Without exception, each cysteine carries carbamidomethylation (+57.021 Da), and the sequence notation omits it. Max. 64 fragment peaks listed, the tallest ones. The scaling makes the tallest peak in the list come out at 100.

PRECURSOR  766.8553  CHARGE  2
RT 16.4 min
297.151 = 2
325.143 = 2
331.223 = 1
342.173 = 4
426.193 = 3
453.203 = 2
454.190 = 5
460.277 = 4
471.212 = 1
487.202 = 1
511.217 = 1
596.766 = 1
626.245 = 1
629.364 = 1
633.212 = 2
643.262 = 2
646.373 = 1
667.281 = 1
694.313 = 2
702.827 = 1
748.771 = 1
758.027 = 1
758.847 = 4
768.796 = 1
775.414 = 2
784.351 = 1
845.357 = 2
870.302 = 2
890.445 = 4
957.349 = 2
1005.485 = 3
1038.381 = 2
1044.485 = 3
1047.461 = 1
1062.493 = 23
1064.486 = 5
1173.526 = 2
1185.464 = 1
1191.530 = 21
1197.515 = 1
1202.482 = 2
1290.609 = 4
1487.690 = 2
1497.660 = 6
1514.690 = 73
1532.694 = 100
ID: QNVEGDDESVELAK, probability 99%
Chemical formula: C62H101N17O28
Calculated monoisotopic mass: 1531.7002 Da
Matched intensity: 30%
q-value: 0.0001
Protein: Mannitol-1-phosphate 5-dehydrogenase (PDIGIT_LOCUS10693, A0A9W4XR37)
Position in protein: 339-352
Measured neutral mass: 1531.696 Da
Peptide ends: one end was not made by the enzyme
Annotation:
297.151 = 2 ?
325.143 = 2 ?
331.223 = 1 ?
342.173 = 4 b_3
426.193 = 3 ?
453.203 = 2 b_4-H2O
454.190 = 5 b_4-NH3
460.277 = 4 y_4
471.212 = 1 b_4
487.202 = 1 ?
511.217 = 1 b_5-NH3
596.766 = 1 ?
626.245 = 1 b_6-NH3
629.364 = 1 ?
633.212 = 2 ?
643.262 = 2 b_6
646.373 = 1 y_6
667.281 = 1 ?
694.313 = 2 y_13-NH3^2+
702.827 = 1 y_13^2+
748.771 = 1 ?
758.027 = 1 ?
758.847 = 4 ?
768.796 = 1 ?
775.414 = 2 y_7
784.351 = 1 ?
845.357 = 2 ?
870.302 = 2 b_8-NH3
890.445 = 4 y_8
957.349 = 2 b_9-NH3
1005.485 = 3 y_9
1038.381 = 2 ?
1044.485 = 3 y_10-H2O
1047.461 = 1 ?
1062.493 = 23 y_10
1064.486 = 5 ?
1173.526 = 2 y_11-H2O
1185.464 = 1 b_11-NH3
1191.530 = 21 y_11
1197.515 = 1 ?
1202.482 = 2 b_11
1290.609 = 4 y_12
1487.690 = 2 ?
1497.660 = 6 ?
1514.690 = 73 ?
1532.694 = 100 ?

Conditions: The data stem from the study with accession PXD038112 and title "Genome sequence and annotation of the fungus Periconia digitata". This sample is of Periconia digitata origin. Experimental condition: strain: Y3 (CNCM I-4278); material: mycelium. Enzyme: trypsin. The mass spectrometer used for acquisition was timsTOF Pro.